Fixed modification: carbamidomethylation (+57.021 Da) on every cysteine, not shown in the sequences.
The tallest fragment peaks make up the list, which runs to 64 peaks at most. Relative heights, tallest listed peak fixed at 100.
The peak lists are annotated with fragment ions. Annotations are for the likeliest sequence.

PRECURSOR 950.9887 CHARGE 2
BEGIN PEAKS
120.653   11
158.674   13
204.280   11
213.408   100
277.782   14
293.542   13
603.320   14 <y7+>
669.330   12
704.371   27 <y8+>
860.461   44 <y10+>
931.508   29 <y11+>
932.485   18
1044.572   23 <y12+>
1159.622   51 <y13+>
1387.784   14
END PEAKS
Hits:
#1 LASENNIDLAGVTGTGVGGR - good, 90%
Calculated mass: 1899.9650 Da
Share of listed intensity explained: 48%
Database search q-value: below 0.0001
Species: Mycobacterium tuberculosis
Observed mass: 1899.963 Da

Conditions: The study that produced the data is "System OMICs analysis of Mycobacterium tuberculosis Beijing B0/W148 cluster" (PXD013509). The sample originates from Mycobacterium tuberculosis. Protease used: trypsin. Acquisition was done on Q Exactive.